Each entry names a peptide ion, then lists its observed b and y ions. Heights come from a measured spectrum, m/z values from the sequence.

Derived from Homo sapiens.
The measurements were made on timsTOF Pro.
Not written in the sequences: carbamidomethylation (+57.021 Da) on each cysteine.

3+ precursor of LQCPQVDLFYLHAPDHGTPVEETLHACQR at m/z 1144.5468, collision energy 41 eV
402.181 = 53 = b3, 534.245 = 27 = y4, 671.304 = 72 = y5, 726.360 = 13 = b6, 784.388 = 14 = y6,
885.436 = 58 = y7, 996.475 = 65 = b17^2, 1046.999 = 81 = b18^2, 1101.540 = 100 = b9, 1143.521 = 94 = y9,
1145.060 = 75 = b20^2, 1515.730 = 66 = y26^2

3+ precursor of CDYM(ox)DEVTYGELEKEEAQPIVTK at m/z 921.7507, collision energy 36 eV
248.160 = 88 = y2, 276.065 = 66 = b2, 347.229 = 75 = y3, 439.128 = 100 = b3, 460.313 = 34 = y4,
557.366 = 51 = y5, 571.824 = 73 = y10^2, 586.164 = 33 = b4, 685.424 = 34 = y6, 692.888 = 37 = y12^2,
701.191 = 45 = b5, 756.461 = 55 = y7, 757.409 = 35 = y13^2, 785.920 = 58 = y14^2, 830.233 = 23 = b6,
867.451 = 32 = y15^2, 885.504 = 41 = y8, 917.975 = 36 = y16^2, 929.302 = 25 = b7, 939.874 = 49 = b15^2,
967.509 = 52 = y17^2, 1014.547 = 27 = y9, 1030.349 = 48 = b8, 1032.031 = 39 = y18^2, 1089.544 = 36 = y19^2,
1103.943 = 30 = b18^2, 1142.642 = 28 = y10, 1163.062 = 39 = y20^2, 1244.594 = 85 = y21^2, 1271.684 = 23 = y11,
1379.477 = 25 = b11, 1570.832 = 17 = y14

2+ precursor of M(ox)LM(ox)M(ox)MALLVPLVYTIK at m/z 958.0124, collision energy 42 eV
361.245 = 46 = y3, 524.308 = 65 = y4, 623.376 = 69 = y5, 686.238 = 86 = b5, 757.275 = 46 = b6,
833.513 = 58 = y7, 870.359 = 30 = b7, 932.582 = 66 = y8, 983.443 = 68 = b8, 1045.666 = 45 = y9,
1082.512 = 34 = b9, 1158.750 = 44 = y10, 1229.787 = 100 = y11

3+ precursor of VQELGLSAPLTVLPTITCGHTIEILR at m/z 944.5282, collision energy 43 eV
228.134 = 65 = b2, 357.177 = 91 = b3, 401.287 = 61 = y3, 470.261 = 59 = b4, 527.282 = 66 = b5,
530.330 = 95 = y4, 600.314 = 26 = y10^2, 640.366 = 94 = b6, 643.414 = 61 = y5, 727.398 = 64 = b7,
744.461 = 86 = y6, 755.906 = 59 = y13^2, 798.436 = 45 = b8, 812.448 = 100 = y14^2, 881.520 = 12 = y7,
938.542 = 44 = y8, 1017.574 = 27 = y18^2, 1053.093 = 86 = y19^2, 1096.609 = 12 = y20^2, 1098.572 = 74 = y9,
1181.662 = 61 = y22^2, 1199.620 = 40 = y10, 1238.204 = 60 = y23^2, 1302.725 = 24 = y24^2, 1510.805 = 52 = y13,
1623.889 = 44 = y14